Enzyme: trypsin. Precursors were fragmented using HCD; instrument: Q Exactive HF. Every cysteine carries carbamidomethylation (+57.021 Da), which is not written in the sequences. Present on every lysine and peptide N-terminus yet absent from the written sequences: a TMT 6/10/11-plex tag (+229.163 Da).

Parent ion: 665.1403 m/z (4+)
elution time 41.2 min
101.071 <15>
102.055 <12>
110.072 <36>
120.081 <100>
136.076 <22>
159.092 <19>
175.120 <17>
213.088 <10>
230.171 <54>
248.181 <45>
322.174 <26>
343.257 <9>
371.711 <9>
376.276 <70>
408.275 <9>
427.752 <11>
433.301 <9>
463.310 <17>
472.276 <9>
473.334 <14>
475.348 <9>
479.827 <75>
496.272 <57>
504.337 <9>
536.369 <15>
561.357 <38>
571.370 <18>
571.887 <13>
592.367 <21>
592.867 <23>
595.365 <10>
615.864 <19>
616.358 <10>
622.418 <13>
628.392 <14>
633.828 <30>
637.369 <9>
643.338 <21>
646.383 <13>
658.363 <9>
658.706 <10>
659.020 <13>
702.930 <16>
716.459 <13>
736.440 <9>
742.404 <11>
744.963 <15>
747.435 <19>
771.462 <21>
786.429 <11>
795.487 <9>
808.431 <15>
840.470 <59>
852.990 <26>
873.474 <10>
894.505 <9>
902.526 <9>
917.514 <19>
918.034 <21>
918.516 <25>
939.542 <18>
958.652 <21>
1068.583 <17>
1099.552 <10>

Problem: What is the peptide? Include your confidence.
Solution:
1) LLN(deam)GPDVETGTSTAIPQKK - 98%

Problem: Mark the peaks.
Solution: 479.827 y4²⁺; 376.276 y1; 840.470 b6; 230.171 cleaved tag; 958.652 y4; 939.542 b7; 571.370 b3; 1068.583 b8; 536.369 y5²⁺; 744.963 y10²⁺; 101.071 imm Q; 628.392 b4; 571.887 y6²⁺; 622.418 y7²⁺; 716.459 y9²⁺; 102.055 imm E; 736.440 y10-NH3²⁺; 343.257 b1; 795.487 y11²⁺

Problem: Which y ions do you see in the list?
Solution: y1, y4, y5, y6, y7, y9, y10 and y11.

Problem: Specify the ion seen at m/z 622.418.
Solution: Peak m/z 622.418 -> y7²⁺: the last 7 residues (TAIPQKK), charge 2+.

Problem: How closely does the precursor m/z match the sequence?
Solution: Theoretical m/z 665.1387; mass error +2.4 ppm.

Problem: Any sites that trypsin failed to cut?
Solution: 1: after K18.